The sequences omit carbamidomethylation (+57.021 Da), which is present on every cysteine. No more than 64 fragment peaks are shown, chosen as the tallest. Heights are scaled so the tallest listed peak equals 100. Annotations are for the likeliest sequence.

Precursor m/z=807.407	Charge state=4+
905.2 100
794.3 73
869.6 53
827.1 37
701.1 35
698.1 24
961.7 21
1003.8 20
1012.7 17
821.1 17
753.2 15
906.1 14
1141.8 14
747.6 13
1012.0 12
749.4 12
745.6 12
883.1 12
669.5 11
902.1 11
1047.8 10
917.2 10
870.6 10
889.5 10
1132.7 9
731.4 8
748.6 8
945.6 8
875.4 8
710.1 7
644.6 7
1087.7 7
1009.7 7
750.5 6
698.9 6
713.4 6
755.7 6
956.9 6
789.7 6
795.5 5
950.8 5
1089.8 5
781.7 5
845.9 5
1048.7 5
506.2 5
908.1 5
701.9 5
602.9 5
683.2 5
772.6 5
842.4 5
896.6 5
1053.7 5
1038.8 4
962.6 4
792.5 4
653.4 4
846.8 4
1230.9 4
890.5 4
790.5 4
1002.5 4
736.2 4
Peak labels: 698.1 is y14 2+, 713.4 is y7-H2O, 731.4 is y7, 745.6 is b15 2+, 747.6 is y15 2+, 749.4 is b7, 750.5 is b7 isotope, 794.3 is b16-H2O 2+ or y24 3+, 827.1 is y25 3+, 869.6 is y17 2+, 905.2 is y18 2+, 917.2 is b18 2+, 945.6 is b19 2+ or b9, 961.7 is y19 2+, 1002.5 is b10, 1012.0 is y20 2+, 1047.8 is y21 2+, 1132.7 is y23-H2O 2+, 1141.8 is y23 2+
Peptide: VTTGFGWPVGMATLADEVGIDVAAHVAEDLGK
Est. probability: 99%
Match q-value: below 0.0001 | Measured neutral mass: 3225.599 Da | Order not fixed by the main ion series: V1-W7, P8-V9, D16-E17, G19-H25, V26-K32

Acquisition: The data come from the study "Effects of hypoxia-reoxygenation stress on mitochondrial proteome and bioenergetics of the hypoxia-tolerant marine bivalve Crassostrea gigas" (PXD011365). Sample origin: Magallana gigas. Protein cleavage by trypsin. Fragment m/z values are accurate only to about 0.5.